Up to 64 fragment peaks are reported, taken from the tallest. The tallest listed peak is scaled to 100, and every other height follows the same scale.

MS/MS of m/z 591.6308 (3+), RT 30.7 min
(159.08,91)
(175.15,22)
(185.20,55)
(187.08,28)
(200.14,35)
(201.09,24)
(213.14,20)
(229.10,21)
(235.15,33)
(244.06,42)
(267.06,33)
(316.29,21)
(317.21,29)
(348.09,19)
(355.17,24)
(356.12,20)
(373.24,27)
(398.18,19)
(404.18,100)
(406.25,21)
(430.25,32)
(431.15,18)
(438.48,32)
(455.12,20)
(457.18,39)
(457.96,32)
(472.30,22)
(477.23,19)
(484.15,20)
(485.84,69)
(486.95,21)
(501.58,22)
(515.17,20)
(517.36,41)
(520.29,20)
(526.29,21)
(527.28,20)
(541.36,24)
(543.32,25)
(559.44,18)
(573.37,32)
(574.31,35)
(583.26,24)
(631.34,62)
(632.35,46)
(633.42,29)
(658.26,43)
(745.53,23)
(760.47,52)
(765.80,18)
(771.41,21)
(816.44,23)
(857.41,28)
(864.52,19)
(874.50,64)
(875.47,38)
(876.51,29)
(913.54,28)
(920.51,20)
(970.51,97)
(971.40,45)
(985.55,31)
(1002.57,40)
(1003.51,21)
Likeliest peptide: SVENIDIQNENLSAAR
Probability: 0.99
Alternative assignments: nothing close
Mods: none | Molecular formula: C72H121N23O29 | Precursor error: +0.3 ppm | Explained intensity: 36% | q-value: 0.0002 | Observed mass: 1771.871 Da | Order not fixed by the main ion series: S1-V2, E3-N4
Assigned peaks:
(159.08,91) a2 or y3++
(175.15,22) y1
(185.20,55) unassigned
(187.08,28) b2
(200.14,35) unassigned
(201.09,24) unassigned
(213.14,20) unassigned
(229.10,21) unassigned
(235.15,33) unassigned
(244.06,42) unassigned
(267.06,33) unassigned
(316.29,21) b3 or y6++
(317.21,29) y3
(348.09,19) unassigned
(355.17,24) unassigned
(356.12,20) unassigned
(373.24,27) unassigned
(398.18,19) unassigned
(404.18,100) y4
(406.25,21) unassigned
(430.25,32) b4
(431.15,18) unassigned
(438.48,32) unassigned
(455.12,20) unassigned
(457.18,39) unassigned
(457.96,32) unassigned
(472.30,22) unassigned
(477.23,19) unassigned
(484.15,20) unassigned
(485.84,69) unassigned
(486.95,21) unassigned
(501.58,22) unassigned
(515.17,20) unassigned
(517.36,41) y5
(520.29,20) unassigned
(526.29,21) b5-NH3
(527.28,20) unassigned
(541.36,24) unassigned
(543.32,25) b5
(559.44,18) unassigned
(573.37,32) unassigned
(574.31,35) unassigned
(583.26,24) unassigned
(631.34,62) y6
(632.35,46) unassigned
(633.42,29) unassigned
(658.26,43) b6
(745.53,23) unassigned
(760.47,52) y7
(765.80,18) unassigned
(771.41,21) b7
(816.44,23) unassigned
(857.41,28) unassigned
(864.52,19) unassigned
(874.50,64) y8
(875.47,38) y8 13C
(876.51,29) unassigned
(913.54,28) unassigned
(920.51,20) unassigned
(970.51,97) unassigned
(971.40,45) unassigned
(985.55,31) unassigned
(1002.57,40) y9
(1003.51,21) y9 13C

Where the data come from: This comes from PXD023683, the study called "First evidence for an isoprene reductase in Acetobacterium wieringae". Sample conditions: organism: enrichment culture (Acetobacterium wieringae and Comamonas sp.); material: cells; medium: H2/bicarbonate minimal medium; treatment: no isoprene; time: 10 days. Protease: trypsin. Run on Orbitrap Fusion Lumos, fragmented with HCD. The fragment scans are low resolution (about ±0.5 m/z).